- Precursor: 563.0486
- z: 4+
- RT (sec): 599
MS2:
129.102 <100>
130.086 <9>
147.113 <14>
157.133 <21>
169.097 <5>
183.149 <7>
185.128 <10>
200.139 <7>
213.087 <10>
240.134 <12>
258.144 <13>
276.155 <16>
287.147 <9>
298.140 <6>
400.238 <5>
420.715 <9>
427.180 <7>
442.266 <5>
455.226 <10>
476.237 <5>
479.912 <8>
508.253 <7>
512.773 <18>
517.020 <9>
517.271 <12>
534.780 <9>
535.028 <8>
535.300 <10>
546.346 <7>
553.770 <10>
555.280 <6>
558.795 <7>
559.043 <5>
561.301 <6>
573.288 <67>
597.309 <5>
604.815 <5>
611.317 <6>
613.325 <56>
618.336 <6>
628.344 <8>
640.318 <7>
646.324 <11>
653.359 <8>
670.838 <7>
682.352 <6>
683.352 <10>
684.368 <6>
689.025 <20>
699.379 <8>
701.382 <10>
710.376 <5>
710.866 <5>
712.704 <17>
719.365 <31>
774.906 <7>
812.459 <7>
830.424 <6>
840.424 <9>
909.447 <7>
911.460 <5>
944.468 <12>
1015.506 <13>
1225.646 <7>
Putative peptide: LAKEQNKPDPLANEKPAEEK 99%
Modifications: none
Formula: C97H161N27O34
Precursor error: -2.1 ppm
Protein: Carboxyl-terminal protease (Amuc_1631, B2UM07)
Organism: Akkermansia muciniphila
Observed mass: 2248.165 Da
Residues the ladder does not order: Q5-N6, A17-E18
Identified fragments:
y1-H2O: 129.102
y5: 573.288
y11++: 613.325
y13++: 719.365
a2: 157.133
y18+++: 689.025
b9++: 512.773
y19+++: 712.704
y2: 276.155
y1: 147.113
y9: 1015.506
y2-H2O: 258.144
y8: 944.468
y18++++ isotope: 517.271
y17+++: 646.324
internal PD: 213.087
internal NKPD: 455.226
y6: 701.382
b2: 185.128
y19++++: 534.780
y5++: 287.147
y18++++: 517.020
y1-NH3: 130.086
y13+++: 479.912
y19++++ isotope: 535.028
b12++: 653.359
y12++: 670.838
b14++: 774.906
internal AK: 200.139
y9++: 508.253
internal PAEE: 427.180
y11: 1225.646
prec-NH3++++: 558.795
b7: 812.459
y7: 830.424
b10++: 561.301
b6: 684.368
y5-H2O: 555.280
internal PAE: 298.140
b13++: 710.376
internal PA: 169.097
b4: 442.266
y4: 476.237
y11-NH3++: 604.815
prec-NH3++++ isotope: 559.043

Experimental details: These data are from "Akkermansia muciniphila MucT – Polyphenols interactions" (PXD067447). Derived from Akkermansia muciniphila ATCC BAA-835. Recorded for this sample: strain: MucT (ATCC BAA-835); material: cells; medium: basal medium; treatment: vehicle control; time: 21 h. enzyme=trypsin. Mass spectrometer: Orbitrap Exploris 480. Fragmentation method: HCD.